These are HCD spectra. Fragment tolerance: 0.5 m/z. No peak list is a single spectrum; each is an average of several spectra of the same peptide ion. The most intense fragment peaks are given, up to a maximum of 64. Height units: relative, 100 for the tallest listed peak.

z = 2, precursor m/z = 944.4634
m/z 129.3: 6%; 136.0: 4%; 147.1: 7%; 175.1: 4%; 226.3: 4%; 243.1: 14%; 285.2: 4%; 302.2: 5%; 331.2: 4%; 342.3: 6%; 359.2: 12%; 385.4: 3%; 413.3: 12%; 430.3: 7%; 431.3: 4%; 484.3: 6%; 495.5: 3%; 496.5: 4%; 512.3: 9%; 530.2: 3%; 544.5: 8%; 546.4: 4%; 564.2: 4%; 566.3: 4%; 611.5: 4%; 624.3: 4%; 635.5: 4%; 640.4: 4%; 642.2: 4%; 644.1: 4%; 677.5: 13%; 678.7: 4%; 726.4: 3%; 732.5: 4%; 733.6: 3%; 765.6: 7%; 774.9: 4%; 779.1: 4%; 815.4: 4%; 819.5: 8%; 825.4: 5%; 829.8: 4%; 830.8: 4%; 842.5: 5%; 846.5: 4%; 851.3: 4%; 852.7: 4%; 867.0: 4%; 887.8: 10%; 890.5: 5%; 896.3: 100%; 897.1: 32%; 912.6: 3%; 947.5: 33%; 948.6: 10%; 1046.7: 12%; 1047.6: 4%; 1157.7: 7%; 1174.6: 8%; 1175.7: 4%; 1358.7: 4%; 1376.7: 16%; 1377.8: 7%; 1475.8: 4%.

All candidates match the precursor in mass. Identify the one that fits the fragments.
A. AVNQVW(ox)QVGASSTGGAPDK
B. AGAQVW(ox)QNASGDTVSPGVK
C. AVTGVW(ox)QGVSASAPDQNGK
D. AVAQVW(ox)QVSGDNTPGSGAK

A, which is AVNQVW(ox)QVGASSTGGAPDK.

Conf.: 99%
Interpreted peaks: 947.5 (y11) | 1376.7 (y14) | 359.2 (y3) | 1046.7 (y12) | 413.3 (b4) | 948.6 (y11 M+1) | 512.3 (b5) | 819.5 (y9) | 544.5 (y6) | 1174.6 (y13) | 1377.8 (y14 M+1) | 147.1 (y1) | 1157.7 (y13-NH3) | 430.3 (y4) | 342.3 (y3-NH3) | 484.3 (a5) | 890.5 (y10) | 825.4 (b7-NH3) | 842.5 (b7) | 1175.7 (y13 M+1) | 285.2 (b3) | 1475.8 (y15) | 1358.7 (y14-H2O) | 1047.6 (y12 M+1) | 732.5 (y8) | 385.4 (a4)